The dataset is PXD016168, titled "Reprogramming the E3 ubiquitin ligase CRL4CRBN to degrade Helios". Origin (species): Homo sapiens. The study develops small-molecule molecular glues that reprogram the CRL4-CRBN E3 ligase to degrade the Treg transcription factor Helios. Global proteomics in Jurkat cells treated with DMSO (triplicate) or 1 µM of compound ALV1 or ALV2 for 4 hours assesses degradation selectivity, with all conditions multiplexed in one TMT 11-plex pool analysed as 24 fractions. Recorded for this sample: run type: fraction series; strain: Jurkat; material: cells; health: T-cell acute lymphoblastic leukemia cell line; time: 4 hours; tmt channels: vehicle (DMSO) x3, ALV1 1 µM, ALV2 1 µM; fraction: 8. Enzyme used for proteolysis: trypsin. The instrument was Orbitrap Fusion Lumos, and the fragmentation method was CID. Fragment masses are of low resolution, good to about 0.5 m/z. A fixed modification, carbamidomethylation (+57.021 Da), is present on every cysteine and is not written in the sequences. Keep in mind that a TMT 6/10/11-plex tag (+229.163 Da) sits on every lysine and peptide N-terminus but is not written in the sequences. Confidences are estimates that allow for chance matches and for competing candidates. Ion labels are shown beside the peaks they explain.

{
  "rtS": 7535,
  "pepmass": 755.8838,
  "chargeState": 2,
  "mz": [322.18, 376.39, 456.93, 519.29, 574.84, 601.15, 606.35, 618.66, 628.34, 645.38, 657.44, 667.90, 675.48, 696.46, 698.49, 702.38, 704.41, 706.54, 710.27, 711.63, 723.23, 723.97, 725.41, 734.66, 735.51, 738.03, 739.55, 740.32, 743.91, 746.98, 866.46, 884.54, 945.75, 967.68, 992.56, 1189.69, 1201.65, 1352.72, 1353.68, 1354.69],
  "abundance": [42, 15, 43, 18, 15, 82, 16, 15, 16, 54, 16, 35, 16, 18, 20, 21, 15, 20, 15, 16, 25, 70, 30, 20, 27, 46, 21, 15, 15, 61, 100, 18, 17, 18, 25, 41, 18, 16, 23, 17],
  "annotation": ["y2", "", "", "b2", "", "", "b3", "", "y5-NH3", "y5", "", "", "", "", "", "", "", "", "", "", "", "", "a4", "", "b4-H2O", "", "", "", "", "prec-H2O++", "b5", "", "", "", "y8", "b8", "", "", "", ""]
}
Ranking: {"CESFLPPEFR": "90%"}
Calculated mass: 1509.7489 Da
Precursor error: +2.7 ppm
Share of listed intensity explained: 38%
Protein match: TBC1 domain family member 25 (TBC1D25, Q3MII6)
Protein positions: 43-52
Order taken from the database: C1-E2, F4-L5, P6-E8, F9-R10